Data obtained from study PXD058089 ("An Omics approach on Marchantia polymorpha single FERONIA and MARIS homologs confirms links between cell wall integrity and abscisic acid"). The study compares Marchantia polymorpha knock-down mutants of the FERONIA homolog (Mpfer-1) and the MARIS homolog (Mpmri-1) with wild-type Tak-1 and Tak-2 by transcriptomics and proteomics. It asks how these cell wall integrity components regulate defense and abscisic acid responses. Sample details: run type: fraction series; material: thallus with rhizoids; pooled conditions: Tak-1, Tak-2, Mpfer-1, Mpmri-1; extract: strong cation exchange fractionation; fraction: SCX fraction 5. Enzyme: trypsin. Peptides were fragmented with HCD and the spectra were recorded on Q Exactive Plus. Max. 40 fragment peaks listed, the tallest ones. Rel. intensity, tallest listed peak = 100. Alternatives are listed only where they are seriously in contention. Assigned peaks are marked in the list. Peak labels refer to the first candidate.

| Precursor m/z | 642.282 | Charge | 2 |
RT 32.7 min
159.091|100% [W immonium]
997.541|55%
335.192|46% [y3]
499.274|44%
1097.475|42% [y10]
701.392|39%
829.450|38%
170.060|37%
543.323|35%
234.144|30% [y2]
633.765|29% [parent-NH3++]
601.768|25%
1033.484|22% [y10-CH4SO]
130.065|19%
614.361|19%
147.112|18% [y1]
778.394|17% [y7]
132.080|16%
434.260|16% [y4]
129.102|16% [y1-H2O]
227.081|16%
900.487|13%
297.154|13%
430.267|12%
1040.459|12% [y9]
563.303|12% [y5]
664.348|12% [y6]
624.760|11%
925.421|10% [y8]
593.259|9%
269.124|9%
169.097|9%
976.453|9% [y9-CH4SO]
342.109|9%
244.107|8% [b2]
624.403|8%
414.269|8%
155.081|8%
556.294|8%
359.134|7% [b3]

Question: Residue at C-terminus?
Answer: K, lysine.

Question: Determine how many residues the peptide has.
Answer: 11 amino acid residues.

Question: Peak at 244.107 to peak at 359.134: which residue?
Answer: Gap of 115.027 observed, consistent with residue mass 115.027 for aspartate (D).

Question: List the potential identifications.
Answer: WGDM(+15.99)NTEVTSK
Assignment confidence: high
Other candidates: -

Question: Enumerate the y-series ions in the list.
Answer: y1, y2, y3, y4, y5, y6, y7, y8, y9 and y10.

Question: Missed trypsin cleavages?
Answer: None present.

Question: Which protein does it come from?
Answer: Glucose-6-phosphate 1-dehydrogenase (Mp_6g01190, A0AAF6BMB3), residues 613 to 623.

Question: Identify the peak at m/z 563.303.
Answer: The peak at m/z 563.303 belongs to y5, i.e. the last 5 residues (EVTSK), charge 1+.